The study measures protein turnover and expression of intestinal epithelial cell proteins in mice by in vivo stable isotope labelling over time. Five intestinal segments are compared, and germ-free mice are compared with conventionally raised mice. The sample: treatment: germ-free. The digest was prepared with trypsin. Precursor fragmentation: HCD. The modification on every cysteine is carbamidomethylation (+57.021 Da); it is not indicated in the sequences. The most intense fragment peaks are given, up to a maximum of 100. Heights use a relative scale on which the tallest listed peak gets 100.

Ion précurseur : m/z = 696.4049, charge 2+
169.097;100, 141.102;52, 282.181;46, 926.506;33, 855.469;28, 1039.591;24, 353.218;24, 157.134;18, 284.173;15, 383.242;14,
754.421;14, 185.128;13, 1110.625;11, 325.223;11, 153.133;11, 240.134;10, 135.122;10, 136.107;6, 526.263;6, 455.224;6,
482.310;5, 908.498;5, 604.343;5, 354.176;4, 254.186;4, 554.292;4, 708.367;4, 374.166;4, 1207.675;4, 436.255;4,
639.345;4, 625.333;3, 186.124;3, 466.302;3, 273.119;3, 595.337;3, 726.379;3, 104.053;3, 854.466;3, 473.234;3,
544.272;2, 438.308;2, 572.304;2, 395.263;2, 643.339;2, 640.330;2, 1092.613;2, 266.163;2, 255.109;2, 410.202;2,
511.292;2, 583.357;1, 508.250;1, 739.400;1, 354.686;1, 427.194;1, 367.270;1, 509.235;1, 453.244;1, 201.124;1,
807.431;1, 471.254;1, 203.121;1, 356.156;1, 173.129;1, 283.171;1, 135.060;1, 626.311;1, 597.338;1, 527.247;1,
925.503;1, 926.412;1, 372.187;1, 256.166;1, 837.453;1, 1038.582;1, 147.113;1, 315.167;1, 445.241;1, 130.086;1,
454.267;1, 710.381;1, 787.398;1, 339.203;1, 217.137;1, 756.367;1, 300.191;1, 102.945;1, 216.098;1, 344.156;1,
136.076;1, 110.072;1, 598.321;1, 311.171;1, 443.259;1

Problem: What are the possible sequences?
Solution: LAPALATGNTVVMK[Label:13C(6)], probability 0.99

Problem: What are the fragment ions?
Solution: 153.133: y1+, 284.173: y2+, 383.242: y3+, 482.310: y4+, 583.357: y5+, 754.421: y7+, 855.469: y8+, 926.506: y9+, 1039.591: y10+, 1110.625: y11+, 1207.675: y12+, 604.343: y12++, 185.128: b2+, 282.181: b3+, 353.218: b4+, 466.302: b5+, 135.122: y1-H2O+, 136.107: y1-NH3+, 266.163: y2-H2O+, 837.453: y8-H2O+, 908.498: y9-H2O+, 511.292: y10-H2O++, 1092.613: y11-H2O+, 595.337: y12-H2O++, 157.134: a2+, 254.186: a3+, 325.223: a4+, 438.308: a5+, 141.102: internal AP-CO, 169.097: internal AP, 173.129: internal TV-CO, 201.124: internal TV, 216.098: internal NT, 240.134: internal APA, 255.109: internal TGN-H2O, 256.166: internal ALA, 273.119: internal TGN, 300.191: internal TVV, 315.167: internal NTV, 344.156: internal ATGN, 372.187: internal GNTV, 374.166: internal TGNT, 454.267: internal PALAT, 104.053: Imm-M